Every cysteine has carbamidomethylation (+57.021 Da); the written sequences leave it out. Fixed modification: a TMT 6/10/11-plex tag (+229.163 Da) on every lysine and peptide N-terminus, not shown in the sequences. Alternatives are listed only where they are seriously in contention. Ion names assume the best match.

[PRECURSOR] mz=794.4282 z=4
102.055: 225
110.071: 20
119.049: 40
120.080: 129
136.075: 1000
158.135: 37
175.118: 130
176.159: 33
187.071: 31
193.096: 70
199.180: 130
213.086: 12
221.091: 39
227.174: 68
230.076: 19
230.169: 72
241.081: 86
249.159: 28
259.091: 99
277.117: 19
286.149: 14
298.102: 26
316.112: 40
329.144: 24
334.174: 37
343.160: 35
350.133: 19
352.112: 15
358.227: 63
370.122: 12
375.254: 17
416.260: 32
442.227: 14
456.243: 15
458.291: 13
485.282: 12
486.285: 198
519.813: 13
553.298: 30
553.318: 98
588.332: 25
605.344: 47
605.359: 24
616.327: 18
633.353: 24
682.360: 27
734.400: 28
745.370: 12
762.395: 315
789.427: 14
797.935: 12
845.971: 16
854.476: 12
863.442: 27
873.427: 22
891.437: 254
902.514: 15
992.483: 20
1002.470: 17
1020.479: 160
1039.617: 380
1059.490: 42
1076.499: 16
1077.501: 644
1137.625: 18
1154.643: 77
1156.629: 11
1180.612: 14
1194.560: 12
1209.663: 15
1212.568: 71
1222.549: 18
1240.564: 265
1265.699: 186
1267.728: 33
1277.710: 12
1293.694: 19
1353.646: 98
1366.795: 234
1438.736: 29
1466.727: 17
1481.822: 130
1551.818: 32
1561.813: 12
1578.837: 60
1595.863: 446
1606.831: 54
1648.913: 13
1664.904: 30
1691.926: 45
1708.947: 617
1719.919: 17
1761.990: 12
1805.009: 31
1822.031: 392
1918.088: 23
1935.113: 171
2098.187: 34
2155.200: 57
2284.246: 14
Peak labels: 175.118 is y1 | 416.260 is y3 | 553.318 is y4 | 682.360 is y5 | 1039.617 is y6 | 1154.643 is y7 | 1267.728 is y8 | 1366.795 is y9 | 1481.822 is y10 | 1595.863 is y11 | 1708.947 is y12 | 1822.031 is y13 | 1935.113 is y14 | 2098.187 is y15 | 2155.200 is y16 | 2284.246 is y17 | 358.227 is b1 | 486.285 is b2 | 633.353 is b3 | 762.395 is b4 | 891.437 is b5 | 1020.479 is b6 | 1077.501 is b7 | 1240.564 is b8 | 1353.646 is b9 | 1466.727 is b10 | 286.149 is y2-NH3 | 1137.625 is y7-NH3 | 1578.837 is y11-NH3 | 789.427 is y11-H2O++ | 1691.926 is y12-NH3 | 845.971 is y12-H2O++ | 1805.009 is y13-NH3 | 902.514 is y13-H2O++ | 1918.088 is y14-NH3 | 616.327 is b3-NH3 | 745.370 is b4-NH3 | 873.427 is b5-H2O | 1002.470 is b6-H2O | 1059.490 is b7-H2O | 1222.549 is b8-H2O | 1561.813 is b11-H2O | 458.291 is a2 | 605.359 is a3 | 734.400 is a4 | 863.442 is a5 | 992.483 is a6 | 1212.568 is a8 | 1438.736 is a10 | 187.071 is internal-EG | 193.096 is internal-GY-CO | 199.180 is internal-LI-CO | 221.091 is internal-GY | 227.174 is internal-LI | 230.076 is internal-ND | 241.081 is internal-EE-H2O | 259.091 is internal-EE | 277.117 is internal-FE | 298.102 is internal-EEG-H2O | 316.112 is internal-EEG | 329.144 is internal-NDV | 334.174 is internal-GYL | 343.160 is internal-IND | 350.133 is internal-EGY | 442.227 is internal-INDV | 456.243 is internal-IIND | 102.055 is imm. E | 110.071 is imm. H | 120.080 is imm. F | 136.075 is imm. Y | 230.169 is intact tag
Suggested sequence: QQFEEEGYLIINDVLDKEHIQR
How sure: almost certain, 99%
Could also be: nothing close
Modified residues: only the fixed ones; Monoisotopic mass: 3173.6763 Da; Mass error: +2.3 ppm; Bond coverage: 20 of 21; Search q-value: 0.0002; Observed mass: 3173.684 Da; Order not fixed by the main ion series: I20-Q21

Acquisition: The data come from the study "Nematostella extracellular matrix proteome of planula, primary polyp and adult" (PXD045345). The material is from Nematostella vectensis. Sample details: material: decellularized mesoglea (extracellular matrix). Protease: trypsin. The mass spectrometer was Q Exactive.